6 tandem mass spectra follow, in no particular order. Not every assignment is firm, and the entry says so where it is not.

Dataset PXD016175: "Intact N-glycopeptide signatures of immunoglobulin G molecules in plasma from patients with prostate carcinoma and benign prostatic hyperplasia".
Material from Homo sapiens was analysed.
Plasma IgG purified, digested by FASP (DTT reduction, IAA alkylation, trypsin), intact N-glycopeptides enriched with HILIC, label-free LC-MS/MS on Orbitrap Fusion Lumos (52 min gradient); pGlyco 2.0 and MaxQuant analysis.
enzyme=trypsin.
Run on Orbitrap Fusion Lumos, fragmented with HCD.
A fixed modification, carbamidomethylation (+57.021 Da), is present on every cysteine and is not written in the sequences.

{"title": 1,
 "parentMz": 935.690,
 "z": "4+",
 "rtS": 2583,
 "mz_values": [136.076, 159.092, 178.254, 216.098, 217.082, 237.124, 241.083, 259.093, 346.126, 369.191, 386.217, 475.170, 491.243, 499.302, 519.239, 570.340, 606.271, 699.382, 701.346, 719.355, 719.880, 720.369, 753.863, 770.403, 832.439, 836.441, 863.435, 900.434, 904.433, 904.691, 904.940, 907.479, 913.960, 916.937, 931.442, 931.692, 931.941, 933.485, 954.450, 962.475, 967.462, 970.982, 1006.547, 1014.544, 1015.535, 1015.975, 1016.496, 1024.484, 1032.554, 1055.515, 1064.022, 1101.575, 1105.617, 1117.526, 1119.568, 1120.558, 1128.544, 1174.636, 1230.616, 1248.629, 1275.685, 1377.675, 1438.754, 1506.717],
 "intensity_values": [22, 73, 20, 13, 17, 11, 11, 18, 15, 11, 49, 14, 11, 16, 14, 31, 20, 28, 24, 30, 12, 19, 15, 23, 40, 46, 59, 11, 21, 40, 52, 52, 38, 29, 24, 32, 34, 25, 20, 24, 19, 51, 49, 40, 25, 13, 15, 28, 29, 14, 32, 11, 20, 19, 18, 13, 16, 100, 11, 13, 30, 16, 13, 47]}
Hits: not identified

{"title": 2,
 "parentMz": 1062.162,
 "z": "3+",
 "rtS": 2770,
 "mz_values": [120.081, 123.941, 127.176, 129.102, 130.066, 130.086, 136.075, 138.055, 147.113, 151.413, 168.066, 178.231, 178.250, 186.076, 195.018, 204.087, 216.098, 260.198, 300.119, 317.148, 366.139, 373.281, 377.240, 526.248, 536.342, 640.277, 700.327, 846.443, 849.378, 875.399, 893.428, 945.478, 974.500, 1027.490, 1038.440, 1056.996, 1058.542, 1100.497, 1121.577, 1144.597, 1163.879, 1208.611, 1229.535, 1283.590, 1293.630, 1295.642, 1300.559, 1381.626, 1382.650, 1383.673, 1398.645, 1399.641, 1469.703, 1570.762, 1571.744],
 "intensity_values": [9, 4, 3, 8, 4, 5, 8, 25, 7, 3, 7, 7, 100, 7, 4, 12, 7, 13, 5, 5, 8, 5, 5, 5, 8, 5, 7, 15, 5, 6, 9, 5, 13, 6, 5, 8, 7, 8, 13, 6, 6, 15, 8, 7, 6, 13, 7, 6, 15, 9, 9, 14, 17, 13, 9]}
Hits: {"N[+0.9840]SVDELNNNVEAVSQTSSSSFQYM[+15.9949]YLLK": "40%", "NSVDELN[+0.9840]NNVEAVSQTSSSSFQYM[+15.9949]YLLK": "20%", "NSVDELNN[+0.9840]NVEAVSQTSSSSFQYM[+15.9949]YLLK": "20%", "NSVDELNNN[+0.9840]VEAVSQTSSSSFQYM[+15.9949]YLLK": "15%"}
These differ only in where the modification sits.
Assignments for the first candidate: y1 = 147.11 | y2 = 260.20 | y3 = 373.28 | y4 = 536.34 | y6 = 846.44 | y7 = 974.50 | y8 = 1121.58 | y9 = 1208.61 | y10 = 1295.64 | y11 = 1382.65 | y12 = 1469.70 | y13 = 1570.76 | y15++ = 893.43 | b10 = 1100.50 | b11 = 1229.54 | b12 = 1300.56 | b13 = 1399.64 | y1-H2O = 129.10 | y1-NH3 = 130.09 | b13-H2O = 1381.63 | int. SQ = 216.10 | int. SQT = 317.15 | immonium F = 120.08 | immonium Y = 136.08

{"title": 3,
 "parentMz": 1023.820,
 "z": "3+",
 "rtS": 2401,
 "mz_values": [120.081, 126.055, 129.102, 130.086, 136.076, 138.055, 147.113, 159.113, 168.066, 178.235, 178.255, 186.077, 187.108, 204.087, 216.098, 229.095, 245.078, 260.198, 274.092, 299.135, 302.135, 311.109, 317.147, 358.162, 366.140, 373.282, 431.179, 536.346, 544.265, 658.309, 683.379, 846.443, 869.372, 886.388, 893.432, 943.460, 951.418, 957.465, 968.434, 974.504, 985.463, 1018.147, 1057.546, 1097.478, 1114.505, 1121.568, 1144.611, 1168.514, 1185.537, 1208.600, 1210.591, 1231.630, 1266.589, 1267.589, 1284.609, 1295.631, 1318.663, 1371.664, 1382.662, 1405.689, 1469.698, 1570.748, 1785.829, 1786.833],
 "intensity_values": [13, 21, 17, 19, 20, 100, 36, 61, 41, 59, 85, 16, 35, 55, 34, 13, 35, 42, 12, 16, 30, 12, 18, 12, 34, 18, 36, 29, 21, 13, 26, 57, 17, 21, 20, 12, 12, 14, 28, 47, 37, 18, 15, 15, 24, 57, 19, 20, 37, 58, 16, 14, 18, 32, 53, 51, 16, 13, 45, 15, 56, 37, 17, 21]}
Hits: {"SVDELNNNVEAVSQTSSSSFQYM[+15.9949]YLLK": "99%"}
Modifications: oxidation on M23
Monoisotopic mass: 3068.4285 Da
Bonds covered: 23 of 26
Residues whose order the peaks leave open: S1-V2, S13-Q14
Assignments: y1 = 147.11 | y2 = 260.20 | y3 = 373.28 | y4 = 536.35 | y5 = 683.38 | y6 = 846.44 | y7 = 974.50 | y8 = 1121.57 | y9 = 1208.60 | y10 = 1295.63 | y11 = 1382.66 | y12 = 1469.70 | y13 = 1570.75 | y15 = 1785.83 | y15++ = 893.43 | b2 = 187.11 | b3 = 302.14 | b4 = 431.18 | b5 = 544.27 | b6 = 658.31 | b8 = 886.39 | b9 = 985.46 | b10 = 1114.51 | b11 = 1185.54 | b12 = 1284.61 | y1-H2O = 129.10 | y1-NH3 = 130.09 | y7-NH3 = 957.47 | y9-CH4SO = 1144.61 | y10-CH4SO = 1231.63 | y11-CH4SO = 1318.66 | b8-NH3 = 869.37 | b9-NH3 = 968.43 | b10-NH3 = 1097.48 | b11-NH3 = 1168.51 | b12-H2O = 1266.59 | b12-NH3 = 1267.59 | a2 = 159.11 | parent-NH3+++ = 1018.15 | int. SQ = 216.10 | int. NN = 229.10 | int. DE = 245.08 | int. SQT-H2O = 299.14 | int. YM[+15.9949] = 311.11 | int. SQT = 317.15 | int. DEL = 358.16 | immonium F = 120.08 | immonium Y = 136.08 | y15 M+1 = 1786.83

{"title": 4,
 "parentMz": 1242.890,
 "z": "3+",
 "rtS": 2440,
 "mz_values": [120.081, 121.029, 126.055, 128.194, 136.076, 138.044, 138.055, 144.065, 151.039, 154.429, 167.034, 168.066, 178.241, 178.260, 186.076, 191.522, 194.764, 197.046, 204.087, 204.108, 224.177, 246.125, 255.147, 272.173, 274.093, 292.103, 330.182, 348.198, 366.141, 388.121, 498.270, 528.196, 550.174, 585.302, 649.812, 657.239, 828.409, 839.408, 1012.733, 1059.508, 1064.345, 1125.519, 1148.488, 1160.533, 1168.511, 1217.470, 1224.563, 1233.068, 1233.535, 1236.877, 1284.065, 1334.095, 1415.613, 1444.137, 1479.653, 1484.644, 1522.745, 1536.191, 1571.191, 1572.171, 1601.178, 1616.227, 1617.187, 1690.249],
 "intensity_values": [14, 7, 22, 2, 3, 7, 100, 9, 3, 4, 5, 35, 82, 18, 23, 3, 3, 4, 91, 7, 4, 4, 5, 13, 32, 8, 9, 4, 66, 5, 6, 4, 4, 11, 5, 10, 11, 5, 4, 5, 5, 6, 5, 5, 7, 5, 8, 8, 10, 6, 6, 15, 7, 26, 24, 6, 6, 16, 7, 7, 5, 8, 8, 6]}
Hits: {"LSFFCLAGYTTESGRQEEQTTCTTEGWSPEPR as its M+1 isotope": "90%"}
Modifications: only the fixed ones
Monoisotopic mass: 3724.6410 Da
Bonds covered: 14 of 31
Residues whose order the peaks leave open: L1-F3, T11-E12, S13-C22, T23-E25, G26-W27, P29-E30, P31-R32
Assignments: y2 = 272.17 | y4 = 498.27 | y5 = 585.30 | y7 = 828.41 | y20++ = 1168.51 | y23++ = 1334.10 | y24++ = 1415.61 | y25++ = 1444.14 | y26++ = 1479.65 | y27++ = 1536.19 | y28++ = 1616.23 | b3 = 348.20 | b7 = 839.41 | b9 = 1059.51 | b10 = 1160.53 | b22++ = 1284.07 | b27++ = 1571.19 | y2-NH3 = 255.15 | b3-H2O = 330.18 | parent-NH3+++ = 1236.88 | immonium F = 120.08 | immonium Y = 136.08

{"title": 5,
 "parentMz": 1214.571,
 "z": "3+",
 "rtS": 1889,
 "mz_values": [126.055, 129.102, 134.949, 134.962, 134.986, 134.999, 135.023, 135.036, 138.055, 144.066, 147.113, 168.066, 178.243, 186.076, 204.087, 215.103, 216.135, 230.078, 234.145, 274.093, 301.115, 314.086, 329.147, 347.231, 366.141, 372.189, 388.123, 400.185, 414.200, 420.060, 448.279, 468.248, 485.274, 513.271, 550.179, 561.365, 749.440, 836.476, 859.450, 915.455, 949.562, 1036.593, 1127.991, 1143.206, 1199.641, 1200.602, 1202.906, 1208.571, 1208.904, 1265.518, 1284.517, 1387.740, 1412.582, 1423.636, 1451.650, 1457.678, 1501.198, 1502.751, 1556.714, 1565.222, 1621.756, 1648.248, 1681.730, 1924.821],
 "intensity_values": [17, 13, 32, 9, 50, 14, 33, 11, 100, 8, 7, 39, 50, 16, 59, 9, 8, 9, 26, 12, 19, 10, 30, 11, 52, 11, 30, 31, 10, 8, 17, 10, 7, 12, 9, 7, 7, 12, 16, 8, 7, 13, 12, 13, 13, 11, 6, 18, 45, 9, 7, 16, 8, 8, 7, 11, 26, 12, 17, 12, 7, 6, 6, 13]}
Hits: {"VDNALQSGNSQESVTEQDSKDSTYSLSSTLTLSK plus a sodium ion in place of a proton (+21.982 Da), site not determined": "90%"}
Assignments: y1 = 147.11 | y2 = 234.15 | y3 = 347.23 | y4 = 448.28 | y5 = 561.37 | y7 = 749.44 | y8 = 836.48 | y9 = 949.56 | y10 = 1036.59 | y13 = 1387.74 | y14 = 1502.75 | y16++ = 859.45 | y27++ = 1457.68 | y28++ = 1501.20 | y29++ = 1565.22 | y30++ = 1621.76 | y32+++ = 1143.21 | b2 = 215.10 | b3 = 329.15 | b4 = 400.19 | b5 = 513.27 | b14 = 1451.65 | b16 = 1681.73 | b18 = 1924.82 | b21++ = 1127.99 | b31++ = 1648.25 | y1-H2O = 129.10 | y2-H2O = 216.14 | y29-NH3++ = 1556.71 | a4 = 372.19 | a5 = 485.27 | parent-H2O+++ = 1208.57 | parent-NH3+++ = 1208.90 | int. DNA = 301.12 | int. DNAL = 414.20

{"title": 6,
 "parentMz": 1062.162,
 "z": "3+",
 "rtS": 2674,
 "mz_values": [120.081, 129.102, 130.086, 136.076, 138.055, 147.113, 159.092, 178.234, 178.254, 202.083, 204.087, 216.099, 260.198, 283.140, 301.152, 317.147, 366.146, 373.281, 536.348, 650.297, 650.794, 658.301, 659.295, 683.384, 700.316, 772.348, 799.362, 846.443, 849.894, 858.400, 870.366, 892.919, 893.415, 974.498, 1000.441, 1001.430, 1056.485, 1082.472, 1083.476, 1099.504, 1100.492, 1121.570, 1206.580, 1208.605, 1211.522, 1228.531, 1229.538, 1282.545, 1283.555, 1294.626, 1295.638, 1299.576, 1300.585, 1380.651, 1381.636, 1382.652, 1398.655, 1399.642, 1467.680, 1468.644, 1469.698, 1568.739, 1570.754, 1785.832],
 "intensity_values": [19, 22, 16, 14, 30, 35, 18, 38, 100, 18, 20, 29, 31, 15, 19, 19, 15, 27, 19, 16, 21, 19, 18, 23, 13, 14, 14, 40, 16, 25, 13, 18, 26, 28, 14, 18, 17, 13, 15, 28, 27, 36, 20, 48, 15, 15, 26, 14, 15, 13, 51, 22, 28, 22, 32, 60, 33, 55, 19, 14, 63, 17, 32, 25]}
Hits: {"NSVDELNNN[+0.9840]VEAVSQTSSSSFQYM[+15.9949]YLLK": "30%", "NSVDELNNNVEAVSQTSSSSFQYM[+15.9949]YLLK as its M+1 isotope": "30%", "NSVDELNN[+0.9840]NVEAVSQTSSSSFQYM[+15.9949]YLLK": "20%", "NSVDELN[+0.9840]NNVEAVSQTSSSSFQYM[+15.9949]YLLK": "5%"}
Assignments for the first candidate: y1 = 147.11 | y2 = 260.20 | y3 = 373.28 | y4 = 536.35 | y5 = 683.38 | y6 = 846.44 | y7 = 974.50 | y8 = 1121.57 | y9 = 1208.61 | y10 = 1295.64 | y11 = 1382.65 | y12 = 1469.70 | y13 = 1570.75 | y14++ = 849.89 | y15 = 1785.83 | y15++ = 893.42 | b2 = 202.08 | b3 = 301.15 | b6 = 658.30 | b7 = 772.35 | b9 = 1001.43 | b10 = 1100.49 | b11 = 1229.54 | b12 = 1300.59 | b13 = 1399.64 | y1-H2O = 129.10 | y1-NH3 = 130.09 | b3-H2O = 283.14 | b10-H2O = 1082.47 | b10-NH3 = 1083.48 | b11-H2O = 1211.52 | b12-H2O = 1282.55 | b12-NH3 = 1283.56 | b13-H2O = 1381.64 | b14-H2O = 1468.64 | parent-NH3+++ = 1056.49 | int. SQ = 216.10 | int. SQT = 317.15 | immonium F = 120.08 | immonium Y = 136.08